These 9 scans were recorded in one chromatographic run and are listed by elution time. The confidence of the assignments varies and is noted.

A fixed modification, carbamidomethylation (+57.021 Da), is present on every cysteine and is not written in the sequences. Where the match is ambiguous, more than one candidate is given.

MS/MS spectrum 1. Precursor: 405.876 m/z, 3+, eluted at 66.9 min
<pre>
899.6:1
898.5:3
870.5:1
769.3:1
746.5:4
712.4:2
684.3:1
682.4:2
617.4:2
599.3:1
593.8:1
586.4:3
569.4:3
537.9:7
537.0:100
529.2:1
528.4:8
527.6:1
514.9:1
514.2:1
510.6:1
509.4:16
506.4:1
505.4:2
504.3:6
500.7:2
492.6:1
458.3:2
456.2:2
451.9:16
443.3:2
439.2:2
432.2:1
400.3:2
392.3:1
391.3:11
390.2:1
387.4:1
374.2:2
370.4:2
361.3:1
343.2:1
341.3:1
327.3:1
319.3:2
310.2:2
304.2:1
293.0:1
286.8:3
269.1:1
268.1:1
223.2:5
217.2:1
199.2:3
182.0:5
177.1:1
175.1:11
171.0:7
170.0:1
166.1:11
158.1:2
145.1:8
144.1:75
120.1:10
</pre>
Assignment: SGSAPQSPGASIR picked at isotope +1
Chance of being right: 0.45
Other candidates: VRSYTAFSER, probability 0.25
The evidence is split between these peptides.
Fragment matches, taking the likeliest candidate:
<pre>
899.6:1 <?>
898.5:3 <?>
870.5:1 <?>
769.3:1 <?>
746.5:4 <?>
712.4:2 <?>
684.3:1 <?>
682.4:2 <?>
617.4:2 <?>
599.3:1 <?>
593.8:1 <?>
586.4:3 <?>
569.4:3 <?>
537.9:7 <?>
537.0:100 <?>
529.2:1 <b6+i>
528.4:8 <b6>
527.6:1 <?>
514.9:1 <?>
514.2:1 <?>
510.6:1 <?>
509.4:16 <?>
506.4:1 <?>
505.4:2 <?>
504.3:6 <?>
500.7:2 <?>
492.6:1 <?>
458.3:2 <?>
456.2:2 <?>
451.9:16 <?>
443.3:2 <?>
439.2:2 <?>
432.2:1 <?>
400.3:2 <?>
392.3:1 <?>
391.3:11 <?>
390.2:1 <?>
387.4:1 <?>
374.2:2 <?>
370.4:2 <?>
361.3:1 <?>
343.2:1 <?>
341.3:1 <?>
327.3:1 <?>
319.3:2 <?>
310.2:2 <?>
304.2:1 <?>
293.0:1 <?>
286.8:3 <?>
269.1:1 <?>
268.1:1 <?>
223.2:5 <?>
217.2:1 <?>
199.2:3 <?>
182.0:5 <?>
177.1:1 <?>
175.1:11 <y1>
171.0:7 <?>
170.0:1 <?>
166.1:11 <?>
158.1:2 <y1-NH3>
145.1:8 <?>
144.1:75 <?>
120.1:10 <?>
</pre>

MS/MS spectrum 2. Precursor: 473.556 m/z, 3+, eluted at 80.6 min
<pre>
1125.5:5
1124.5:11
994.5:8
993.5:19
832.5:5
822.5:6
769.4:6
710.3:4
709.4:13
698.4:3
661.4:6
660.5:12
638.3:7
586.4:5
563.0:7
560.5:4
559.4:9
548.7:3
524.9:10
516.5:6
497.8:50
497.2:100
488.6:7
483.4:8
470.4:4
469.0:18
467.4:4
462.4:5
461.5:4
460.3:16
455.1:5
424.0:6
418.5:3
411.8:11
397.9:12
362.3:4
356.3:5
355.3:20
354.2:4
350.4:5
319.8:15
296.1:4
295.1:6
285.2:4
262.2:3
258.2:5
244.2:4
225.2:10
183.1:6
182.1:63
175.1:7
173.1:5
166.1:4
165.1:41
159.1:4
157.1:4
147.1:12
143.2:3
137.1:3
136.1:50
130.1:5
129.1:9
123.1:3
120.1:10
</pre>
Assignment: SHEFHAINGMIY
Chance of being right: 0.99
Other candidates: n/a
Monoisotopic mass: 1417.6449 Da
Residues whose order the peaks leave open: S1-H2, F4-H5
Fragment matches:
<pre>
1125.5:5 <b10+i>
1124.5:11 <b10>
994.5:8 <b9+i>
993.5:19 <b9>
832.5:5 <?>
822.5:6 <b7>
769.4:6 <?>
710.3:4 <?>
709.4:13 <b6>
698.4:3 <?>
661.4:6 <?>
660.5:12 <?>
638.3:7 <b5>
586.4:5 <?>
563.0:7 <b10(2+)>
560.5:4 <?>
559.4:9 <?>
548.7:3 <?>
524.9:10 <?>
516.5:6 <?>
497.8:50 <?>
497.2:100 <b9(2+)>
488.6:7 <?>
483.4:8 <y4>
470.4:4 <?>
469.0:18 <b8(2+)>
467.4:4 <?>
462.4:5 <?>
461.5:4 <?>
460.3:16 <?>
455.1:5 <?>
424.0:6 <?>
418.5:3 <?>
411.8:11 <b7(2+)>
397.9:12 <?>
362.3:4 <?>
356.3:5 <?>
355.3:20 <b6(2+)>
354.2:4 <b3>
350.4:5 <?>
319.8:15 <b5(2+)>
296.1:4 <?>
295.1:6 <y2>
285.2:4 <?>
262.2:3 <?>
258.2:5 <?>
244.2:4 <?>
225.2:10 <b2>
183.1:6 <?>
182.1:63 <y1>
175.1:7 <?>
173.1:5 <?>
166.1:4 <?>
165.1:41 <y1-NH3>
159.1:4 <?>
157.1:4 <?>
147.1:12 <?>
143.2:3 <?>
137.1:3 <?>
136.1:50 <Y immonium>
130.1:5 <?>
129.1:9 <?>
123.1:3 <?>
120.1:10 <F immonium>
</pre>

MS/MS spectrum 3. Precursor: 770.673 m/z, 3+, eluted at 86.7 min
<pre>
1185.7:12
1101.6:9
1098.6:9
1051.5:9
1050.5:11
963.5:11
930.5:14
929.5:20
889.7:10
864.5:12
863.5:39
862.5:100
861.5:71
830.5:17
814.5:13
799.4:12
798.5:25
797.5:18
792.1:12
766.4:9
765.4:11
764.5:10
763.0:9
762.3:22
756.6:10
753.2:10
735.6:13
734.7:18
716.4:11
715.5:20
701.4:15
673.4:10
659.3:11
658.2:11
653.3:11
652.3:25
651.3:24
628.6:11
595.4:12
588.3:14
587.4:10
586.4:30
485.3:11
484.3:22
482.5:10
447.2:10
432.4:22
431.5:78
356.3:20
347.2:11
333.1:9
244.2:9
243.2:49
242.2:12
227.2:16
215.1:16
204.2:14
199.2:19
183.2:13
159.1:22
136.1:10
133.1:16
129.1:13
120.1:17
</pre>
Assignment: LELQGCEVNGCSTPLGM[Oxidation]EN[Deamidated]GK
Chance of being right: 0.85
Other candidates: n/a
Monoisotopic mass: 2308.9974 Da
Residues whose order the peaks leave open: L1-E2, G5-C6, N9-C11, M17-N19, G20-K21
Fragment matches:
<pre>
1185.7:12 <?>
1101.6:9 <?>
1098.6:9 <?>
1051.5:9 <y10+i>
1050.5:11 <y10>
963.5:11 <y9>
930.5:14 <b8+i>
929.5:20 <b8>
889.7:10 <?>
864.5:12 <?>
863.5:39 <y8+i>
862.5:100 <y8>
861.5:71 <?>
830.5:17 <b7>
814.5:13 <?>
799.4:12 <?>
798.5:25 <?>
797.5:18 <?>
792.1:12 <?>
766.4:9 <?>
765.4:11 <y7>
764.5:10 <b14-H2O(2+)>
763.0:9 <?>
762.3:22 <?>
756.6:10 <?>
753.2:10 <?>
735.6:13 <?>
734.7:18 <?>
716.4:11 <?>
715.5:20 <?>
701.4:15 <b6>
673.4:10 <a6>
659.3:11 <?>
658.2:11 <?>
653.3:11 <y6+i>
652.3:25 <y6>
651.3:24 <?>
628.6:11 <?>
595.4:12 <y5>
588.3:14 <?>
587.4:10 <?>
586.4:30 <?>
485.3:11 <?>
484.3:22 <b4>
482.5:10 <y9(2+)>
447.2:10 <?>
432.4:22 <?>
431.5:78 <?>
356.3:20 <b3>
347.2:11 <?>
333.1:9 <?>
244.2:9 <?>
243.2:49 <b2>
242.2:12 <?>
227.2:16 <?>
215.1:16 <a2>
204.2:14 <y2>
199.2:19 <?>
183.2:13 <?>
159.1:22 <?>
136.1:10 <?>
133.1:16 <?>
129.1:13 <?>
120.1:17 <?>
</pre>

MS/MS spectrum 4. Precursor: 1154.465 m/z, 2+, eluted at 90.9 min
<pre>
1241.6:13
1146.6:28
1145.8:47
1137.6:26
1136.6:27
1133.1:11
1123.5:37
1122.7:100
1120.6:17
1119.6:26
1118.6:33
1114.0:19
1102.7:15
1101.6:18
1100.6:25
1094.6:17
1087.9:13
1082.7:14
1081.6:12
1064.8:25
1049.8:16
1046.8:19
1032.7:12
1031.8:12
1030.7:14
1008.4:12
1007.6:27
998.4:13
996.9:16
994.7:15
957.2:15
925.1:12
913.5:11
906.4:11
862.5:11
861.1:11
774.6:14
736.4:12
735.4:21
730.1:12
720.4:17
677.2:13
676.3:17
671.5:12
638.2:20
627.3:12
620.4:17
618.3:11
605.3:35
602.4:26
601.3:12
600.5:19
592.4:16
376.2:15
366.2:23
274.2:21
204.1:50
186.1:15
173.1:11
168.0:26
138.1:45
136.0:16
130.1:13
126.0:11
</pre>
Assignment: FFTSHN[Deamidated]GM[Oxidation]QFSTWDNDNDK
Chance of being right: 0.98
Other candidates: n/a
Monoisotopic mass: 2306.9175 Da
Residues whose order the peaks leave open: F1-T3, G7-Q9, S11-T12, N15-D16, N17-K19
Fragment matches:
<pre>
1241.6:13 <y10>
1146.6:28 <?>
1145.8:47 <prec-H2O(2+)>
1137.6:26 <?>
1136.6:27 <?>
1133.1:11 <?>
1123.5:37 <?>
1122.7:100 <?>
1120.6:17 <?>
1119.6:26 <?>
1118.6:33 <?>
1114.0:19 <?>
1102.7:15 <?>
1101.6:18 <?>
1100.6:25 <?>
1094.6:17 <y9>
1087.9:13 <?>
1082.7:14 <?>
1081.6:12 <?>
1064.8:25 <?>
1049.8:16 <?>
1046.8:19 <?>
1032.7:12 <?>
1031.8:12 <?>
1030.7:14 <?>
1008.4:12 <?>
1007.6:27 <y8 or y17(2+)>
998.4:13 <?>
996.9:16 <?>
994.7:15 <?>
957.2:15 <y16(2+)>
925.1:12 <?>
913.5:11 <y15(2+)>
906.4:11 <y7>
862.5:11 <?>
861.1:11 <?>
774.6:14 <?>
736.4:12 <b6+i>
735.4:21 <b6>
730.1:12 <?>
720.4:17 <y6>
677.2:13 <?>
676.3:17 <?>
671.5:12 <?>
638.2:20 <?>
627.3:12 <?>
620.4:17 <b5>
618.3:11 <?>
605.3:35 <y5>
602.4:26 <b5-H2O>
601.3:12 <?>
600.5:19 <?>
592.4:16 <a5>
376.2:15 <y3>
366.2:23 <?>
274.2:21 <?>
204.1:50 <?>
186.1:15 <?>
173.1:11 <?>
168.0:26 <?>
138.1:45 <?>
136.0:16 <?>
130.1:13 <y1-NH3>
126.0:11 <?>
</pre>

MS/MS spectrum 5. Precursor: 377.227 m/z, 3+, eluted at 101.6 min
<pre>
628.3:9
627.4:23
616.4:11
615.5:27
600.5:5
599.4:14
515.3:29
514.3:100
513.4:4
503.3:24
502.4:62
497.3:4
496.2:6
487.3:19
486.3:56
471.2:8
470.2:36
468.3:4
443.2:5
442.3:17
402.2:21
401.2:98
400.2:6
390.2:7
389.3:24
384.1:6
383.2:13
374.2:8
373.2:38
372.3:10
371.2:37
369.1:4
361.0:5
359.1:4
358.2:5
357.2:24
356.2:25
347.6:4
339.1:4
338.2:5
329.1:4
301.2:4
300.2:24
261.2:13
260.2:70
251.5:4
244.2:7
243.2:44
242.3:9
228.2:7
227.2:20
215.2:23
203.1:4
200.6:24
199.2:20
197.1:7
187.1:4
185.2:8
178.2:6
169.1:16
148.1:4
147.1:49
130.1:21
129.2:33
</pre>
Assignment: MQ[Deamidated]KIPITLGK
Chance of being right: 0.65
Other candidates: GEAQKLLELK picked at isotope +1, probability 0.15
The evidence is split between these peptides.
Fragment matches, taking the likeliest candidate:
<pre>
628.3:9 <?>
627.4:23 <?>
616.4:11 <?>
615.5:27 <?>
600.5:5 <b5+i>
599.4:14 <b5>
515.3:29 <?>
514.3:100 <?>
513.4:4 <?>
503.3:24 <b4+i>
502.4:62 <b4>
497.3:4 <?>
496.2:6 <?>
487.3:19 <?>
486.3:56 <?>
471.2:8 <?>
470.2:36 <?>
468.3:4 <?>
443.2:5 <?>
442.3:17 <?>
402.2:21 <?>
401.2:98 <?>
400.2:6 <?>
390.2:7 <b3+i>
389.3:24 <b3>
384.1:6 <?>
383.2:13 <?>
374.2:8 <?>
373.2:38 <?>
372.3:10 <?>
371.2:37 <?>
369.1:4 <?>
361.0:5 <?>
359.1:4 <?>
358.2:5 <?>
357.2:24 <?>
356.2:25 <?>
347.6:4 <?>
339.1:4 <?>
338.2:5 <?>
329.1:4 <?>
301.2:4 <?>
300.2:24 <b5(2+) or y3-NH3>
261.2:13 <?>
260.2:70 <?>
251.5:4 <?>
244.2:7 <?>
243.2:44 <b2-H2O>
242.3:9 <?>
228.2:7 <?>
227.2:20 <?>
215.2:23 <?>
203.1:4 <?>
200.6:24 <?>
199.2:20 <?>
197.1:7 <?>
187.1:4 <?>
185.2:8 <?>
178.2:6 <?>
169.1:16 <?>
148.1:4 <?>
147.1:49 <y1>
130.1:21 <?>
129.2:33 <y1-H2O>
</pre>

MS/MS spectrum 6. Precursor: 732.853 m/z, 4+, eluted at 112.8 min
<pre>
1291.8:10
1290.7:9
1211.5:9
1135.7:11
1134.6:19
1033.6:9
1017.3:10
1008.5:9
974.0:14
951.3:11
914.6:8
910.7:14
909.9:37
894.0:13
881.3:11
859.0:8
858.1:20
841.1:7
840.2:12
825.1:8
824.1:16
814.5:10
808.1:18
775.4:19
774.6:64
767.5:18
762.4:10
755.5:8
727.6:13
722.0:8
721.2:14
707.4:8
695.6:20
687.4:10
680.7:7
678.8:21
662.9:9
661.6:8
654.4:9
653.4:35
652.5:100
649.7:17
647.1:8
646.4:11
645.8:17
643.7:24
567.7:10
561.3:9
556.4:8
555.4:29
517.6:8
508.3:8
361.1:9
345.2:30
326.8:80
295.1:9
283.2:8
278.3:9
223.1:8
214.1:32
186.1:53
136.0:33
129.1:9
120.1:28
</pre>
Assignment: NVMYFN[Deamidated]GNSDASTIKENQFDPPIVAR
Chance of being right: 0.60
Other candidates: NVMYFNGNSDASTIKEN[Deamidated]QFDPPIVAR, probability 0.10; NVMYFNGN[Deamidated]SDASTIKENQFDPPIVAR, probability 0.10
Fragment matches, taking the likeliest candidate:
<pre>
1291.8:10 <?>
1290.7:9 <?>
1211.5:9 <y22(2+)>
1135.7:11 <?>
1134.6:19 <?>
1033.6:9 <?>
1017.3:10 <?>
1008.5:9 <?>
974.0:14 <?>
951.3:11 <y17(2+)>
914.6:8 <y8>
910.7:14 <?>
909.9:37 <?>
894.0:13 <?>
881.3:11 <?>
859.0:8 <?>
858.1:20 <y15(2+)>
841.1:7 <?>
840.2:12 <?>
825.1:8 <?>
824.1:16 <?>
814.5:10 <y14(2+)>
808.1:18 <y22(3+)>
775.4:19 <?>
774.6:64 <?>
767.5:18 <y7>
762.4:10 <?>
755.5:8 <?>
727.6:13 <?>
722.0:8 <?>
721.2:14 <?>
707.4:8 <y12(2+)>
695.6:20 <?>
687.4:10 <?>
680.7:7 <?>
678.8:21 <?>
662.9:9 <?>
661.6:8 <?>
654.4:9 <?>
653.4:35 <y6+i>
652.5:100 <y6>
649.7:17 <?>
647.1:8 <?>
646.4:11 <?>
645.8:17 <?>
643.7:24 <?>
567.7:10 <?>
561.3:9 <?>
556.4:8 <y5+i>
555.4:29 <y5>
517.6:8 <?>
508.3:8 <b4>
361.1:9 <?>
345.2:30 <b3 or y3>
326.8:80 <y6(2+)>
295.1:9 <?>
283.2:8 <?>
278.3:9 <y5(2+)>
223.1:8 <?>
214.1:32 <b2>
186.1:53 <a2>
136.0:33 <Y immonium>
129.1:9 <?>
120.1:28 <F immonium>
</pre>

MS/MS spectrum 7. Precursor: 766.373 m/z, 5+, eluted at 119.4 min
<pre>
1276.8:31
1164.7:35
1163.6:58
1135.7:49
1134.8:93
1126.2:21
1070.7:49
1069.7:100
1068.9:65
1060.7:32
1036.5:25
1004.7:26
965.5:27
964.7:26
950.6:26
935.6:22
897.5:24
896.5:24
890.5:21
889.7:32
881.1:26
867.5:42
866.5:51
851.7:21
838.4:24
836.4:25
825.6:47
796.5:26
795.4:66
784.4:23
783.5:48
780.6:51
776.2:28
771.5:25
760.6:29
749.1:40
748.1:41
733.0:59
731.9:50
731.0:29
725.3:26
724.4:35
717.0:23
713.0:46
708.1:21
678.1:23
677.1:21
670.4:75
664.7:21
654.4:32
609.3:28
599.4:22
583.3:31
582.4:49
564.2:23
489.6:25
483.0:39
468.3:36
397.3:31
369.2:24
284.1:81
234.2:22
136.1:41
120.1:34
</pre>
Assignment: EKPLLEKSHCIAEVENDEM[Oxidation]PADLPSLAADFVESK
Chance of being right: 0.45
Other candidates: EKP[Oxidation]LLEKSHCIAEVENDEMPADLPSLAADFVESK, probability 0.30; EKPLLEKSH[Oxidation]CIAEVENDEMPADLPSLAADFVESK, probability 0.15
The site of the modification is ambiguous.
Fragment matches, taking the likeliest candidate:
<pre>
1276.8:31 <y12 or b22(2+)>
1164.7:35 <y11+i>
1163.6:58 <y11>
1135.7:49 <?>
1134.8:93 <?>
1126.2:21 <b19-H2O(2+)>
1070.7:49 <?>
1069.7:100 <?>
1068.9:65 <?>
1060.7:32 <?>
1036.5:25 <?>
1004.7:26 <?>
965.5:27 <?>
964.7:26 <?>
950.6:26 <b25(3+)>
935.6:22 <?>
897.5:24 <?>
896.5:24 <?>
890.5:21 <?>
889.7:32 <?>
881.1:26 <?>
867.5:42 <?>
866.5:51 <y8>
851.7:21 <b22(3+)>
838.4:24 <b7>
836.4:25 <?>
825.6:47 <?>
796.5:26 <y7+i>
795.4:66 <y7>
784.4:23 <?>
783.5:48 <?>
780.6:51 <y15(2+)>
776.2:28 <?>
771.5:25 <?>
760.6:29 <?>
749.1:40 <?>
748.1:41 <?>
733.0:59 <?>
731.9:50 <y14(2+)>
731.0:29 <?>
725.3:26 <?>
724.4:35 <y6>
717.0:23 <?>
713.0:46 <?>
708.1:21 <b18(3+)>
678.1:23 <?>
677.1:21 <?>
670.4:75 <?>
664.7:21 <?>
654.4:32 <?>
609.3:28 <y5>
599.4:22 <?>
583.3:31 <?>
582.4:49 <y11(2+)>
564.2:23 <?>
489.6:25 <?>
483.0:39 <?>
468.3:36 <b4>
397.3:31 <?>
369.2:24 <?>
284.1:81 <?>
234.2:22 <y2>
136.1:41 <?>
120.1:34 <F immonium>
</pre>

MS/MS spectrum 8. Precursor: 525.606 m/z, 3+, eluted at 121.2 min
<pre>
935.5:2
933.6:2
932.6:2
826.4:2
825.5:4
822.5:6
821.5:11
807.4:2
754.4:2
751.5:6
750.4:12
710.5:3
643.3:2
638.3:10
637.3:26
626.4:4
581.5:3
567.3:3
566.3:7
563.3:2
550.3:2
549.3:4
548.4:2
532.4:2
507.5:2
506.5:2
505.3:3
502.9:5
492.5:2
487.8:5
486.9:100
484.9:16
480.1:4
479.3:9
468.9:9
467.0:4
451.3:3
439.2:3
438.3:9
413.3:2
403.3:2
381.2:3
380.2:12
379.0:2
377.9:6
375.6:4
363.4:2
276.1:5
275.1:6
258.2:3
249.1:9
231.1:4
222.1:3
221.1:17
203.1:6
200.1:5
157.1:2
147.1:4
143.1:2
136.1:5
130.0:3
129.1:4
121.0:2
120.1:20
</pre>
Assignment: TFMVFQALAQYQK
Chance of being right: 0.99
Other candidates: n/a
Monoisotopic mass: 1573.7963 Da
Residues whose order the peaks leave open: T1-F2
Fragment matches:
<pre>
935.5:2 <?>
933.6:2 <?>
932.6:2 <?>
826.4:2 <b7+i>
825.5:4 <b7>
822.5:6 <y7+i>
821.5:11 <y7>
807.4:2 <?>
754.4:2 <b6>
751.5:6 <y6+i>
750.4:12 <y6>
710.5:3 <?>
643.3:2 <?>
638.3:10 <y5+i>
637.3:26 <y5>
626.4:4 <b5>
581.5:3 <?>
567.3:3 <y4+i>
566.3:7 <y4>
563.3:2 <?>
550.3:2 <?>
549.3:4 <?>
548.4:2 <?>
532.4:2 <?>
507.5:2 <?>
506.5:2 <?>
505.3:3 <b9(2+)>
502.9:5 <?>
492.5:2 <?>
487.8:5 <?>
486.9:100 <?>
484.9:16 <?>
480.1:4 <?>
479.3:9 <b4>
468.9:9 <?>
467.0:4 <?>
451.3:3 <a4>
439.2:3 <y3+i>
438.3:9 <y3>
413.3:2 <b7(2+)>
403.3:2 <?>
381.2:3 <b3+i>
380.2:12 <b3>
379.0:2 <?>
377.9:6 <?>
375.6:4 <?>
363.4:2 <?>
276.1:5 <?>
275.1:6 <y2>
258.2:3 <y2-NH3>
249.1:9 <b2>
231.1:4 <b2-H2O>
222.1:3 <?>
221.1:17 <a2>
203.1:6 <?>
200.1:5 <?>
157.1:2 <?>
147.1:4 <y1>
143.1:2 <?>
136.1:5 <Y immonium>
130.0:3 <?>
129.1:4 <?>
121.0:2 <?>
120.1:20 <F immonium>
</pre>

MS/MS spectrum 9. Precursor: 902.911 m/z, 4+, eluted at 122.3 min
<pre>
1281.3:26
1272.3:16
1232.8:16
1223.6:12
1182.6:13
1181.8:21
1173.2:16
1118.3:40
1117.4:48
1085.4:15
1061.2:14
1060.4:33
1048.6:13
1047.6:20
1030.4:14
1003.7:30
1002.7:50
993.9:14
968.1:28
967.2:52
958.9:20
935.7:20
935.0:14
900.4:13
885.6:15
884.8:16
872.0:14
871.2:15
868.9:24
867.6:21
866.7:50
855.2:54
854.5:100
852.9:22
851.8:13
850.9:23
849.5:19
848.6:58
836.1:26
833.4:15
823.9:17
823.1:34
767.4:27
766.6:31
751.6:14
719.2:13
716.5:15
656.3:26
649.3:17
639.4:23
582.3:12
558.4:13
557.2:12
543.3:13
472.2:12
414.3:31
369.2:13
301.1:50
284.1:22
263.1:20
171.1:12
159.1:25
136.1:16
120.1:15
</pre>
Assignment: WNILEFDEPTENDAQCLTRPYYSDVDIM[Oxidation]R picked at isotope +2
Chance of being right: 0.45
Other candidates: WNILEFDEPTEN[Deamidated]DAQCLTRPYYSDVDIM[Oxidation]R picked at isotope +1, probability 0.25; WNILEFDEPTENDAQ[Deamidated]CLTRPYYSDVDIM[Oxidation]R picked at isotope +1, probability 0.25
Either deamidation, or the instrument picked a heavier isotope.
Fragment matches, taking the likeliest candidate:
<pre>
1281.3:26 <?>
1272.3:16 <?>
1232.8:16 <?>
1223.6:12 <?>
1182.6:13 <?>
1181.8:21 <y19(2+)>
1173.2:16 <?>
1118.3:40 <?>
1117.4:48 <y18(2+)>
1085.4:15 <?>
1061.2:14 <?>
1060.4:33 <y17(2+)>
1048.6:13 <b8+i>
1047.6:20 <b8>
1030.4:14 <b8-NH3>
1003.7:30 <?>
1002.7:50 <y16(2+)>
993.9:14 <?>
968.1:28 <?>
967.2:52 <y15(2+)>
958.9:20 <?>
935.7:20 <y23(3+)>
935.0:14 <?>
900.4:13 <b7-H2O>
885.6:15 <?>
884.8:16 <?>
872.0:14 <?>
871.2:15 <?>
868.9:24 <?>
867.6:21 <?>
866.7:50 <?>
855.2:54 <?>
854.5:100 <y21(3+)>
852.9:22 <?>
851.8:13 <?>
850.9:23 <?>
849.5:19 <?>
848.6:58 <?>
836.1:26 <?>
833.4:15 <y7-H2O>
823.9:17 <?>
823.1:34 <y13(2+)>
767.4:27 <?>
766.6:31 <y12(2+)>
751.6:14 <?>
719.2:13 <?>
716.5:15 <?>
656.3:26 <b5>
649.3:17 <y5>
639.4:23 <?>
582.3:12 <?>
558.4:13 <?>
557.2:12 <?>
543.3:13 <?>
472.2:12 <?>
414.3:31 <b3>
369.2:13 <?>
301.1:50 <b2>
284.1:22 <b2-NH3>
263.1:20 <?>
171.1:12 <?>
159.1:25 <W immonium>
136.1:16 <Y immonium>
120.1:15 <F immonium>
</pre>

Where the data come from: The material is from Homo sapiens. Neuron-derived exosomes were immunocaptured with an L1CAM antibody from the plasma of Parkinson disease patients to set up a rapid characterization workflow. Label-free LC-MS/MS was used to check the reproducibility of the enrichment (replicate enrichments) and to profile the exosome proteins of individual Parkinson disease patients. Recorded for this sample: material: neuron-derived exosomes from blood plasma; clinical group: Parkinson disease; extract: L1CAM immunocapture, S-trap tryptic digest. Proteolytic enzyme: trypsin. These are HCD spectra acquired on Orbitrap Fusion. Expect fragment mass errors of up to 0.5 m/z.